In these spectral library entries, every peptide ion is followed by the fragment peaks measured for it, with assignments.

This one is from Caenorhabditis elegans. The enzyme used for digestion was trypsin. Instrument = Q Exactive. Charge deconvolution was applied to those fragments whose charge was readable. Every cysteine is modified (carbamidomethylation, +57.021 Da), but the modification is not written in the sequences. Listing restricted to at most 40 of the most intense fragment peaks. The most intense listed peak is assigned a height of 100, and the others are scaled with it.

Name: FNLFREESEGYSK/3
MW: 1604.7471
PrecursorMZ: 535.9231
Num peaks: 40
143.118 49
147.113 21 y1
167.055 9
171.112 17
175.118 14
183.113 27
201.123 45
215.139 6
217.097 16
221.085 5
225.043 12
234.144 27 y2
239.094 21
245.093 6 b2-NH3
246.156 100
262.118 19 b2
299.061 51
300.156 5
301.059 5
324.190 6
359.028 9
415.037 16
454.226 6 y4
462.230 6
498.339 7
581.285 5
599.630 10
599.971 17
603.373 5
611.792 5
662.347 17
716.465 5
777.373 13
1231.560 33 y10
1344.641 49 y11
1441.661 12
1458.682 36 y12
1497.737 24
1626.782 67
1796.891 8
Probability correct: 0.99

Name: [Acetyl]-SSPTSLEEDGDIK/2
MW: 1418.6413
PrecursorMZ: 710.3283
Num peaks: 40
147.112 34 y1
152.056 37
160.675 7
171.076 6
171.112 35 PT-CO internal
174.159 18
181.096 8 PT-H2O internal
196.464 5
198.087 7
199.108 33 PT internal
216.257 5
217.083 8 b2
219.476 5
227.067 5
243.134 10 LE internal
248.288 6
248.572 7
250.119 11
260.196 59 y2
268.128 27
286.142 6 a3
296.125 6 b3-H2O
379.161 7
432.245 17 y4
462.231 10
484.204 10 b5-H2O
547.269 9 y5
591.275 6
676.313 8 y6
805.351 55 y7
830.461 25
918.437 51 y8
961.458 11
1005.472 100 y9
1090.518 8
1106.520 24 y10
1116.498 15
1203.573 72 y11
1204.596 12
1400.669 31
Probability correct: 0.99

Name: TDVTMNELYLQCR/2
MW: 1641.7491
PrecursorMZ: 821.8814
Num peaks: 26
140.045 6
152.057 100
171.148 6
174.159 34
175.119 5 y1
215.139 6
217.082 12 b2
299.137 5
299.511 4
312.048 4
316.150 8 b3
329.765 4
399.187 7 b4-H2O
417.198 6 b4
463.208 6 y3
576.291 28 y4
739.354 32 y5
798.420 7
852.436 29 y6
981.481 13 y7
1095.531 17 y8
1096.519 19
1223.457 7
1226.552 17
1254.279 5
1327.607 6 y10
Probability correct: 0.99

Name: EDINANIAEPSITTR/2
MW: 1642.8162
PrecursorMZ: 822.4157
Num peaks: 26
152.056 100
153.041 6
163.846 3
174.160 6
175.119 3 y1
196.244 3
233.057 3
245.077 8 b2
260.197 3
276.168 2 y2
312.049 8
324.347 3
330.057 4
525.227 3 b5-H2O
543.237 3 b5
674.384 30 y6
803.434 4 y7
859.534 3
874.457 35 y8
917.630 3
987.557 5 y9
1009.503 4
1101.588 18 y10
1102.624 4
1172.630 5 y11
1286.664 4 y12
Probability correct: 0.99

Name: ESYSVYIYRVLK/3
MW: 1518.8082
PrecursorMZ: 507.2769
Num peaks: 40
147.112 14 y1
152.056 3
159.113 35 SV-CO internal
171.076 11
175.119 5
187.107 8 SV internal
189.087 5 a2
199.071 9 b2-H2O
201.123 14
223.108 28 SY-CO internal
233.092 10 SY-H2O internal
235.143 13 VY-CO internal
249.160 17
251.102 4 SY internal
263.138 3 VY internal
316.129 4
332.159 5 YSV-H2O internal
334.139 3
339.719 3 y5^2+
350.173 4 YSV internal
396.261 4 y6^2+
402.245 2
420.993 4
431.155 7
576.292 3
663.424 2
678.430 49 y5
695.383 2
745.444 6
761.438 3
762.441 4
786.367 2
791.514 43 y6
808.478 3
826.483 3
954.578 100 y7
992.513 2
994.586 2
1053.646 12 y8
1140.676 37 y9
Probability correct: 0.99